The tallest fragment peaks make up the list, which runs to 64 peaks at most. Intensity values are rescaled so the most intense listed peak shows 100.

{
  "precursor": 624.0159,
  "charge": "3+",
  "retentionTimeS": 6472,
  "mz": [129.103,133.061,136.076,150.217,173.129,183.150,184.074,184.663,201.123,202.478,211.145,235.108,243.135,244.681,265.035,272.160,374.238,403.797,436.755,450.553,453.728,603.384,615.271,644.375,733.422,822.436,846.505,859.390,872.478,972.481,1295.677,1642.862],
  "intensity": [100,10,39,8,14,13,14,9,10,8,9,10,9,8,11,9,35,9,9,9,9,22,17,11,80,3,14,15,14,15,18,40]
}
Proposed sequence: KVSFLSALEEYTKKLN
Conf.: 0.90
PTMs: none | Molecular formula: C86H140N20O26 | Calculated mass: 1869.0248 Da | Precursor mass error: +0.6 ppm | Explained intensity: 55% | Taxon: Homo sapiens | Neutral mass: 1869.026 Da
Fragment assignments: [(133.061, "y1+"), (136.076, "imm. Y"), (173.129, "int LS-CO"), (201.123, "int LS"), (211.145, "b2-NH3+"), (235.108, "int SF"), (243.135, "int LE"), (272.160, "int LSA"), (374.238, "y3+"), (603.384, "y5+"), (644.375, "b6-H2O+"), (733.422, "b7+"), (846.505, "b8+"), (1295.677, "y11+"), (1642.862, "y14+")]

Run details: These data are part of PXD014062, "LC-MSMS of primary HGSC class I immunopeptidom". This sample is of Homo sapiens origin. The sample: material: ovarian tumor tissue; clinical group: high-grade serous ovarian carcinoma; extract: MHC class I immunoprecipitated peptides (W6/32). Was there a digestion step? No, the peptides were measured without protease treatment. Instrument: Q Exactive HF.